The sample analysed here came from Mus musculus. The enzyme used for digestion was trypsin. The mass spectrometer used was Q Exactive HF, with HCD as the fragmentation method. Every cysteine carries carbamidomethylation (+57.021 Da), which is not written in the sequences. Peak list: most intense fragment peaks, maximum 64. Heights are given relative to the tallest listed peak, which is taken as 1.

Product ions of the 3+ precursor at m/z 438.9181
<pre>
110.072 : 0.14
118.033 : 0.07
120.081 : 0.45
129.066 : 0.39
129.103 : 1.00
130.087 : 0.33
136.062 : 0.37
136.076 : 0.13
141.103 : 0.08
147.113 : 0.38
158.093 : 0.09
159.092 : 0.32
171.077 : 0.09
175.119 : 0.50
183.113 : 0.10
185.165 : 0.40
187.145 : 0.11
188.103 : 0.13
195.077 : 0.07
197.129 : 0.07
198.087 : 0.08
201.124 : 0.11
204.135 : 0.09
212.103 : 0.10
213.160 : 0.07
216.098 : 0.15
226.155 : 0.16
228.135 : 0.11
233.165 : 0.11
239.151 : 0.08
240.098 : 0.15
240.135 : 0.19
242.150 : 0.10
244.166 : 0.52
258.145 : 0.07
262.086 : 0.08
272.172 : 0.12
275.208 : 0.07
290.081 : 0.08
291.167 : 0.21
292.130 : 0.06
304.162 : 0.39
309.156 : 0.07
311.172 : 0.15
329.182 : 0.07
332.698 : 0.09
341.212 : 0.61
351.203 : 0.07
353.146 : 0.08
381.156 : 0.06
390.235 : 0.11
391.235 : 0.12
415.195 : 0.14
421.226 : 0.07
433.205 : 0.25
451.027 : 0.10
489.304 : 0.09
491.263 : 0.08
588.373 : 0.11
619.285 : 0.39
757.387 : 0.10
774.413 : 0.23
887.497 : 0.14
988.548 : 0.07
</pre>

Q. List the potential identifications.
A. VLNTLNQQEKK (0.99)

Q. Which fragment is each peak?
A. 129.103: y1-H2O+, 185.165: a2+, 147.113: y1+, 130.087: y1-NH3+, 774.413: y6+, 887.497: y7+, 757.387: y6-NH3+, 275.208: y2+, 213.160: b2+, 988.548: y8+, 258.145: y4-NH3++

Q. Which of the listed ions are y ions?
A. y1, y2, y6, y7 and y8.

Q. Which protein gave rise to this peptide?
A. Golgi-specific brefeldin A-resistance guanine nucleotide exchange factor 1 (Gbf1, Q6DFZ1), residues 596 to 606.

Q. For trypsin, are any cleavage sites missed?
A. No cut occurred after K10, so the count is 1.